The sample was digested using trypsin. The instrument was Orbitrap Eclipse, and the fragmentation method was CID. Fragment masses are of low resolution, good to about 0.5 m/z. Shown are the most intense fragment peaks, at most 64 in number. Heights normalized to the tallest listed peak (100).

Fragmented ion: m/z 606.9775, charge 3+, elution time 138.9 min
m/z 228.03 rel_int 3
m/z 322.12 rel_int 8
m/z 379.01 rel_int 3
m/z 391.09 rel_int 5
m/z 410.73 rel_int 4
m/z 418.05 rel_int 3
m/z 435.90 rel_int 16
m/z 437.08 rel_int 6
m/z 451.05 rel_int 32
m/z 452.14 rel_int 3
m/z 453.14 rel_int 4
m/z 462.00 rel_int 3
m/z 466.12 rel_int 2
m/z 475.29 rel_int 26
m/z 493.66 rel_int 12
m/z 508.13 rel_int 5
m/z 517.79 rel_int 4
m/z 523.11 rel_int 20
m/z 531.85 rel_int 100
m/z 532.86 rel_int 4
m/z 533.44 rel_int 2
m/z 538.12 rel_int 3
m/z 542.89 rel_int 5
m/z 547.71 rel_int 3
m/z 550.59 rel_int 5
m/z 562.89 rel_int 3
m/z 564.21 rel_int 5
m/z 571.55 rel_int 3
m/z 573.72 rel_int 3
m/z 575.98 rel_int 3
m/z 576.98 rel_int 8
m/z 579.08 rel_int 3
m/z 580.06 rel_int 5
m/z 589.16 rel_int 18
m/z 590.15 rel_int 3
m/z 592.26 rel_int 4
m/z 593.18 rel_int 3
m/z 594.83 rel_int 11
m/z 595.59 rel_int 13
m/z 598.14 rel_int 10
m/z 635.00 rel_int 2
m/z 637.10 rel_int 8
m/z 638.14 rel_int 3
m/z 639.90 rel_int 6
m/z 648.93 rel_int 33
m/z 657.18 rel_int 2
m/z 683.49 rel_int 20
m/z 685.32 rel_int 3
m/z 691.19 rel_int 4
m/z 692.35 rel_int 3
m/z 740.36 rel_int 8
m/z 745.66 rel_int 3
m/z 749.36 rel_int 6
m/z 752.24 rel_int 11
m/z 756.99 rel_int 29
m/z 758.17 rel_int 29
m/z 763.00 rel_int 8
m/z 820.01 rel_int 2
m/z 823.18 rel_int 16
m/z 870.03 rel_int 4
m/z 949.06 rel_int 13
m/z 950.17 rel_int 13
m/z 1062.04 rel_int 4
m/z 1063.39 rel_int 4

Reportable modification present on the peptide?
Modified: yes (a TMTpro tag on the N-terminus).

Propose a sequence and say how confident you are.
  [TMTpro]-LSGEEEIFSSNFR (very high)

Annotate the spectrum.
379.01 y6++
418.05 b1
435.90 y3
437.08 y3 isotope
475.29 b6++
523.11 y4
531.85 b7++
648.93 b9++
691.19 b4
740.36 b11-H2O++
756.99 y6
823.18 b12++
870.03 y7
949.06 b6

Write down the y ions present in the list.
y3, y4, y6 and y7.

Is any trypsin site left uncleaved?
The peptide contains none.

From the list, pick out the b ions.
b1, b4, b6, b7, b9 and b12.

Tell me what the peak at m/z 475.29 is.
m/z 475.29, ion b6++, the first 6 residues (LSGEEE), charge 2+.